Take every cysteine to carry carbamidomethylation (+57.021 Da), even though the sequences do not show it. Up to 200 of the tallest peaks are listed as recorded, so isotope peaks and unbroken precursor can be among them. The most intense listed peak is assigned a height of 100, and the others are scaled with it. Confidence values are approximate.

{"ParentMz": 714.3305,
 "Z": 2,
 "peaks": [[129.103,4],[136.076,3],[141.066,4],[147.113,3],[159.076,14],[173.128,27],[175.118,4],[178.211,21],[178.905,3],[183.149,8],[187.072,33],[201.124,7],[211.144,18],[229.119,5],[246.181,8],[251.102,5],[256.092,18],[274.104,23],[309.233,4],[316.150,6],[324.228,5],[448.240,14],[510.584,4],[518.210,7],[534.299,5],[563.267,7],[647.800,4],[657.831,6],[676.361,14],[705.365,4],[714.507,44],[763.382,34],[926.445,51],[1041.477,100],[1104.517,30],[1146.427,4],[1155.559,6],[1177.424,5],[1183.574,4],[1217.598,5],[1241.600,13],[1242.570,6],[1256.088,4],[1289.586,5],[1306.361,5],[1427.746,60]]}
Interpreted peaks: 129.103 -> y1-18; 136.076 -> imm(Y); 147.113 -> y1; 159.076 -> a2; 173.128 -> internal-SI-28; 187.072 -> b2; 201.124 -> internal-SI; 229.119 -> internal-ID; 246.181 -> y2; 251.102 -> internal-YS; 256.092 -> b3-18; 274.104 -> b3; 316.150 -> internal-SID; 448.240 -> y4; 563.267 -> y5; 763.382 -> y7; 926.445 -> y8; 1041.477 -> y9; 1241.600 -> y11
Putative peptide: GESIDYSLDSDVK
Confidence in the match: 99%
Theoretical neutral mass: 1426.6464 Da
Mass error: +0.1 ppm
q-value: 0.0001
Protein: inositol-phosphate phosphatase (LOC113498047, A0A7E5VZI1)
Location: 302-314
Organism: Trichoplusia ni
Order not fixed by the main ion series: G1-E2, S7-L8, S10-D11

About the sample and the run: The study covers Spodoptera frugiperda and Trichoplusia ni. Experimental condition: strain: High Five; material: cells; extract: tryptic peptides, high pH reversed-phase prefractionated; method: MaxQuant Andromeda peak list, HCD FTMS. Enzyme: trypsin. These are deconvoluted peaks, so an ion of higher charge, the precursor included, can appear at its 1+ m/z.